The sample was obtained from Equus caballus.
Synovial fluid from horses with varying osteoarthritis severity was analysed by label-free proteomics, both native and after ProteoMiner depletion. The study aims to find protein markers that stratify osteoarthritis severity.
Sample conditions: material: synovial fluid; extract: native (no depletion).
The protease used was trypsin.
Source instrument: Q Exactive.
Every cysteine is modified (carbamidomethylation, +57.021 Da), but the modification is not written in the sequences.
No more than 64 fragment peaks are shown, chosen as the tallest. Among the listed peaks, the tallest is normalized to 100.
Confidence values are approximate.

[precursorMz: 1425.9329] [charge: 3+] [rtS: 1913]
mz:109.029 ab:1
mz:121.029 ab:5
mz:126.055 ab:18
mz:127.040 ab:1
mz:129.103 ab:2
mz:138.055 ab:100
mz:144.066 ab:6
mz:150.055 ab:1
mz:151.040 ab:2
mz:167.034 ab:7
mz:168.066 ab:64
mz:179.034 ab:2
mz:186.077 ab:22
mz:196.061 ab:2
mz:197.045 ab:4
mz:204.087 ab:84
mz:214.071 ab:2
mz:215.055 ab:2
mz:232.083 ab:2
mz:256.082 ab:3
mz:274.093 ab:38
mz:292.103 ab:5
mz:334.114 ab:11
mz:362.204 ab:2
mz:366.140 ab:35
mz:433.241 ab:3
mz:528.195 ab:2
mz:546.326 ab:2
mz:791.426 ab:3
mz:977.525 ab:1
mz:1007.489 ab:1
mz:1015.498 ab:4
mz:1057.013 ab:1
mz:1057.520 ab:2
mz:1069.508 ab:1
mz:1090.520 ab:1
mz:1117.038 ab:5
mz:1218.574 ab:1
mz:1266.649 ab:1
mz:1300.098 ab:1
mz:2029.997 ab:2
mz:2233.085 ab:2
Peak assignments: 362.204 y3, 433.241 y4, 546.326 y5, 791.426 y8, 977.525 y10, 1266.649 y13, 129.103 y1-H2O, 138.055 oxonium HexNAc fragment, 144.066 oxonium HexNAc fragment, 168.066 oxonium HexNAc-2H2O, 186.077 oxonium HexNAc-H2O, 204.087 oxonium HexNAc, 274.093 oxonium NeuAc-H2O, 292.103 oxonium NeuAc, 366.140 oxonium HexHexNAc, 528.195 oxonium Hex2HexNAc, 1015.498 Y0 2+, 1117.038 Y1 2+, 1218.574 Y2 2+, 2029.997 Y0, 2233.085 Y1
Peptide call: VKDFN[+2245.7990]CTTSSVSSALANTK
Est. probability: 90%
Alternatives: none found
Modifications: an N-glycan of composition HexNAc5Hex4NeuAc2 on N5
Chemical formula: C170H279N31O93S
Mass error: -0.2 ppm
Explained intensity: 85%
Bonds covered: 6 of 18
Protein's organism: Equus caballus